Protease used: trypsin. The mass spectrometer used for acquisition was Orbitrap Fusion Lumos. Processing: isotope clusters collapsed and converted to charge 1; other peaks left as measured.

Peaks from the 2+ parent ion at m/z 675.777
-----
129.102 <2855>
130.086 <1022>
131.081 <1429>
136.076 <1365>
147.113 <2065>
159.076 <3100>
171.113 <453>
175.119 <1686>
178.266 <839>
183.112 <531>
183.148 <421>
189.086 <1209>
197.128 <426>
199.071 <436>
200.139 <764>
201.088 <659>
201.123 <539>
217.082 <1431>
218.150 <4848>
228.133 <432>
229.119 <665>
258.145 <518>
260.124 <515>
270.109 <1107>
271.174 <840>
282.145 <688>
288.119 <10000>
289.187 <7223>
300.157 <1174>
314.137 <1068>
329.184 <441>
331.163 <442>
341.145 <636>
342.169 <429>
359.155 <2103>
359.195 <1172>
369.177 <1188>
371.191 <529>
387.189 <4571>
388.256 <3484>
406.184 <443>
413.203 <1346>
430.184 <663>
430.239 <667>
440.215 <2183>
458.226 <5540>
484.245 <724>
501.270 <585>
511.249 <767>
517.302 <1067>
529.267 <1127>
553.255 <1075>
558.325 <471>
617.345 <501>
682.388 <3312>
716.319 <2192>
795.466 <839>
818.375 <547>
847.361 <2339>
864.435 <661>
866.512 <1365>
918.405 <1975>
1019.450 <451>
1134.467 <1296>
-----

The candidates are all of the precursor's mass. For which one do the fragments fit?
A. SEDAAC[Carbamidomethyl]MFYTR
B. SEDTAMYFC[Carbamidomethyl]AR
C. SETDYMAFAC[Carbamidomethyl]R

Selected: B, SEDTAMYFC[Carbamidomethyl]AR. b and y ions with a match: 4 for A, 9 for B and 6 for C.

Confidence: firm, 99%
Peaks accounted for: 175.12 y1, 406.18 y3, 553.26 y4, 716.32 y5, 847.36 y6, 918.41 y7, 1019.45 y8, 1134.47 y9, 217.08 b2, 199.07 b2-H2O, 189.09 a2, 136.08 imm(Y)